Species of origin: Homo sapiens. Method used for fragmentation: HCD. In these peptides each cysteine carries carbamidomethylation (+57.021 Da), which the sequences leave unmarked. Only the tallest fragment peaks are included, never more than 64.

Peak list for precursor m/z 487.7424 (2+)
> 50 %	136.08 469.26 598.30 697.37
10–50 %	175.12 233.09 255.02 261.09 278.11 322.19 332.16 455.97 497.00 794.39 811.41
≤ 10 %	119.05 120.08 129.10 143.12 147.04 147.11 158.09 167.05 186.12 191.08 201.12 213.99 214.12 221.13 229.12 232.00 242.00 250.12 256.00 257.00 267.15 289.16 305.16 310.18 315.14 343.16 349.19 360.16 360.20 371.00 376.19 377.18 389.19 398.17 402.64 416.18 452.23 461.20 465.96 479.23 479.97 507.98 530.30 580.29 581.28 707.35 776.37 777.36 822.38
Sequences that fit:
* YNVEFFR: confident, 99%
Molecular formula: C47H63N11O12 | Monoisotopic mass: 973.4658 Da | Stretches of unproven order: none
Fragment assignments: 120.08 (imm. F), 136.08 (imm. Y), 158.09 (y1-NH3), 175.12 (y1), 186.12 (NV-CO internal), 201.12 (VE-CO internal), 214.12 (NV internal), 229.12 (VE internal), 250.12 (a2), 261.09 (b2-NH3), 278.11 (b2), 305.16 (y2-NH3), 322.19 (y2), 343.16 (NVE internal), 349.19 (y5^2), 360.16 (b3-NH3), 376.19 (VEF internal), 377.18 (b3), 452.23 (y3-NH3), 469.26 (y3), 479.23 (precursor-NH3^2), 580.29 (y4-H2O), 598.30 (y4), 697.37 (y5), 794.39 (y6-NH3), 811.41 (y6)